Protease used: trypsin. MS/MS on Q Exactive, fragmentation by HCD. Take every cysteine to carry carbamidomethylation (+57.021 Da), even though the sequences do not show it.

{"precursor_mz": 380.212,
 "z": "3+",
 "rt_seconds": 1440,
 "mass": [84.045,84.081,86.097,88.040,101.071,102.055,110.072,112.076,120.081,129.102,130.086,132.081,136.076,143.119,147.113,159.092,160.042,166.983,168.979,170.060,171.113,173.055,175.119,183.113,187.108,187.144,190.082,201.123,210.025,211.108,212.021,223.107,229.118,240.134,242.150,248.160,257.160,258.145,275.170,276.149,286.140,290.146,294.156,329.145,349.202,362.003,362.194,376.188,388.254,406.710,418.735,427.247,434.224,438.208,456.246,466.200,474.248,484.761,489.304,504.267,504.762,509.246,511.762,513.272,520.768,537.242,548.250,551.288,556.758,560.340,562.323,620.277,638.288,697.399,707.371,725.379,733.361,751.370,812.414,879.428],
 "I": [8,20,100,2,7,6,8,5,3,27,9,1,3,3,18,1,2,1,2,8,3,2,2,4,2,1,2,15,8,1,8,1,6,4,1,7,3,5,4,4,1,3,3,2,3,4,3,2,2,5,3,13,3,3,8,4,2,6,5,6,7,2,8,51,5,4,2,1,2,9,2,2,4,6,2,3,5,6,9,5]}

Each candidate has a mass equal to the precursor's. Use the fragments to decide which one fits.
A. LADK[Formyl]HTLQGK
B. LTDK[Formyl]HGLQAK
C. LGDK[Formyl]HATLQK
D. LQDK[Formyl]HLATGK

Option C, LGDK[Formyl]HATLQK. Matched b and y ions by option: 3 for A, 2 for B, 15 for C and 4 for D.

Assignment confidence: very likely, 90%
Annotated peaks:
84.045  immonium Q-17
84.081  immonium K-17
86.097  immonium L/I
88.040  immonium D
101.071  immonium Q
110.072  immonium H
129.102  y1-18
130.086  y1-17
143.119  a2
147.113  y1
171.113  b2
173.055  int GD
242.150  int LQ
257.160  y2-18
258.145  a3
275.170  y2
286.140  b3
290.146  b5^2+
294.156  int K[Formyl]H
329.145  int GDK[Formyl]
349.202  y6^2+
376.188  b7^2+
388.254  y3
418.735  y7-17^2+
427.247  y7^2+
466.200  int GDK[Formyl]H
484.761  y8^2+
489.304  y4
504.267  y9-18^2+
504.762  y9-17^2+
513.272  y9^2+
560.340  y5
697.399  y6
733.361  b7-18
751.370  b7